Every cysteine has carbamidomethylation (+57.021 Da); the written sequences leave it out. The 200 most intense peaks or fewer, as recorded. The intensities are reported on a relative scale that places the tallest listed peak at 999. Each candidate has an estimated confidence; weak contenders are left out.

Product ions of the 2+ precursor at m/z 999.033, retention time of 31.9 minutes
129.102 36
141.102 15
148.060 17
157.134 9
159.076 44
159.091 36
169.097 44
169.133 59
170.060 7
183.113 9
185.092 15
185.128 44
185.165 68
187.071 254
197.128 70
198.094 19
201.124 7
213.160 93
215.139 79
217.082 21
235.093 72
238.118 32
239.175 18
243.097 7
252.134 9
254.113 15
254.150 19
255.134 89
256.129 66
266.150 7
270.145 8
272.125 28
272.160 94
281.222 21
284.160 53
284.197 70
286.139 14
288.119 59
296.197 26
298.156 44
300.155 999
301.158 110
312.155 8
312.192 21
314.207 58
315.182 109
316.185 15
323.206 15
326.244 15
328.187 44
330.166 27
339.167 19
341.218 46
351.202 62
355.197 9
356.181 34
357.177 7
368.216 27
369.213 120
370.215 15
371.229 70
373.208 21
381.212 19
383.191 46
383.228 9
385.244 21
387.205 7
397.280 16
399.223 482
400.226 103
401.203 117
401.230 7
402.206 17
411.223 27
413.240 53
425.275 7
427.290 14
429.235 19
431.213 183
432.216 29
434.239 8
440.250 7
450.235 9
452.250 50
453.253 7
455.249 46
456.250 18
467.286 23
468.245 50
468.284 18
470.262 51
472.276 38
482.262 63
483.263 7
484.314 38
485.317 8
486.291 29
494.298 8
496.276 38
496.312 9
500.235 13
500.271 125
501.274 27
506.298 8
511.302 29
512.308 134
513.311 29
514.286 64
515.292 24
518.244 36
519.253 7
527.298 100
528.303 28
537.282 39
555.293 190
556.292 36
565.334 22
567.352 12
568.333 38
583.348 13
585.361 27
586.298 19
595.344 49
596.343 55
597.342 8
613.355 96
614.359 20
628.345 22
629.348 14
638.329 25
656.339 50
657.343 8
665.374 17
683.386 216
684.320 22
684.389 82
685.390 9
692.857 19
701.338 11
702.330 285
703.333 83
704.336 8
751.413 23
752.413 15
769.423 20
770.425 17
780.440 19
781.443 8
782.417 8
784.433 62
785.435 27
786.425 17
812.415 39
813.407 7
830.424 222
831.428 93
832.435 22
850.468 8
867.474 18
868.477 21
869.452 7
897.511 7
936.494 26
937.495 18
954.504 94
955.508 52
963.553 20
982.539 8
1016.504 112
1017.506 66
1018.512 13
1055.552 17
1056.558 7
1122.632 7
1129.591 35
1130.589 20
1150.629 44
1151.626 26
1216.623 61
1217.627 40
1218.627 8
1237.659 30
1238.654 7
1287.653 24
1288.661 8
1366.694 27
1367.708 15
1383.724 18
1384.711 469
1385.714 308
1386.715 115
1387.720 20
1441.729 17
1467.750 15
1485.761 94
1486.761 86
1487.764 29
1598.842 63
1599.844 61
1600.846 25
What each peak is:
148.060,y1
235.093,y2
431.213,y4
518.244,y5
702.330,y7
830.424,y8
1016.504,y9
1129.591,y10
1216.623,y11
1287.653,y12
1384.711,y13
692.857,y13(2+)
1485.761,y14
1598.842,y15
187.071,b2
300.155,b3
399.223,b4
512.308,b5
613.355,b6
868.477,b9
217.082,y2-18
500.235,y5-18
684.320,y7-18
812.415,y8-18
1366.694,y13-18
1467.750,y14-18
381.212,b4-18
494.298,b5-18
595.344,b6-18
850.468,b9-18
963.553,b10-18
159.076,a2
272.160,a3
371.229,a4
484.314,a5
585.361,a6
141.102,internal PA-28
157.134,internal AL-28
169.097,internal PA
169.133,internal PV-28
183.113,internal SL-18
185.092,internal PS
185.128,internal AL
185.165,internal LV-28
197.128,internal PV
201.124,internal SL
213.160,internal LV
215.139,internal LT
238.118,internal PAS-18
252.134,internal TPA-18
254.113,internal PSS-18
256.129,internal PAS
266.150,internal SPV-18
270.145,internal TPA
272.125,internal PSS
284.160,internal SPV
284.197,internal ALV
296.197,internal VLT-18
312.192,internal LTP
314.207,internal VLT
315.182,internal WK
326.244,internal LVL
357.177,internal TPAS
369.213,internal PASL
383.228,internal LTPA
387.205,internal SLW
397.280,internal ALVL
427.290,internal LVLT
468.245,internal PSSPV
555.293,internal PASLW
683.386,internal PASLWK
159.091,imm(W)
301.158,b3 13C
316.185,internal WK 13C
370.215,internal PASL 13C
400.226,b4 13C
401.230,b4 13C2
432.216,y4 13C
485.317,a5 13C
513.311,b5 13C
556.292,internal PASLW 13C
614.359,b6 13C
684.389,internal PASLWK 13C
685.390,internal PASLWK 13C2
703.333,y7 13C
704.336,y7 13C2
831.428,y8 13C
832.435,y8 13C2
1017.506,y9 13C
1018.512,y9 13C2
1130.589,y10 13C
1217.627,y11 13C
1218.627,y11 13C2
1288.661,y12 13C
1367.708,y13-18 13C
1385.714,y13 13C
1386.715,y13 13C2
1387.720,y13 13C3
1486.761,y14 13C
1487.764,y14 13C2
1599.844,y15 13C
1600.846,y15 13C2
Possible peptides: {"DALVLTPASLWKPSSPVSQ[Deamidated]": "high, 99%"}
PTMs: deamidation on Q19
Formula: C91H145N21O29
Calculated monoisotopic mass: 1996.0517 Da
Cleavages seen: 15 of 18
Protein: BPI fold-containing family B member 1 (BPIFB1, Q8TDL5)
Location: 466-484
Taxon: Homo sapiens

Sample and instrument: Taxon: Homo sapiens. Sample details: material: sputum. The protease here was trypsin. Instrument for these spectra: Q Exactive HF.